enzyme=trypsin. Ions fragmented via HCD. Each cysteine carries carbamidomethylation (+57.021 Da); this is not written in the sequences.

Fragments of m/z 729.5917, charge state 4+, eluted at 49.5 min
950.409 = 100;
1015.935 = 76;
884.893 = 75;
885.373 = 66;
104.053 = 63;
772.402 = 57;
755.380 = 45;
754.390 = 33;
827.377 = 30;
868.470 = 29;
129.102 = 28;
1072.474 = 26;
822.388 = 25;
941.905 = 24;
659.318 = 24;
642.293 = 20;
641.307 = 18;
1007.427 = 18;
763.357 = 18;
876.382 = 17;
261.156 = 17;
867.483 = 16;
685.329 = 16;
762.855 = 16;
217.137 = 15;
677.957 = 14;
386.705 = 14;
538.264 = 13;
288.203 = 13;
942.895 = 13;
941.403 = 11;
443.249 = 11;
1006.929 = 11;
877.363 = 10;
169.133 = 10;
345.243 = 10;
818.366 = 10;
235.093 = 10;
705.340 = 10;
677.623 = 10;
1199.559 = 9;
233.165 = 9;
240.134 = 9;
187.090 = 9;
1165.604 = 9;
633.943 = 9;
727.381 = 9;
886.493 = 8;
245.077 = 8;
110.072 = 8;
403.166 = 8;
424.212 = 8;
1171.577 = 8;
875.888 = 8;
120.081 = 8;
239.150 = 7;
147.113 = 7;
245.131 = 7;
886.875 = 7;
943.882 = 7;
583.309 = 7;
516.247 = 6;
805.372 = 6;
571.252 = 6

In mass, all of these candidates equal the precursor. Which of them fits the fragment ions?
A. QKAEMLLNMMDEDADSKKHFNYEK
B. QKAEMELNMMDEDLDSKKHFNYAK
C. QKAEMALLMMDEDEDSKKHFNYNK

QKAEMALLMMDEDEDSKKHFNYNK, candidate C. Matched ions (b and y): 1 for A, 1 for B and 21 for C.

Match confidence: very strong, 99%
Fragment annotation:
mz,ion
104.053,imm(M)
110.072,imm(H)
120.081,b2-H2O 2+
129.102,y1-H2O
147.113,y1
217.137,internal-LM-CO
239.150,b2-H2O
240.134,b2-NH3
245.077,internal-DE
245.131,internal-LM
261.156,y2
386.705,b7 2+
403.166,internal-AEMA
443.249,b8 2+
538.264,y4
571.252,b5-NH3
583.309,y9 2+
633.943,y15 3+
641.307,b6-H2O
642.293,b6-NH3
659.318,b6
677.623,y16 3+
677.957,y16 3+ isotope
685.329,y5
705.340,y11 2+
754.390,b7-H2O
755.380,b7-NH3
762.855,y12 2+
763.357,y12 2+ isotope
772.402,b7
805.372,y6-NH3
818.366,b14 2+
822.388,y6
827.377,y13 2+
867.483,b8-H2O
868.470,b8-NH3
876.382,y14-NH3 2+
884.893,y14 2+
941.403,y15-H2O 2+
941.905,y15-NH3 2+
950.409,y15 2+
1006.929,y16-H2O 2+
1007.427,y16-NH3 2+
1015.935,y16 2+
1072.474,y17 2+
1165.604,y9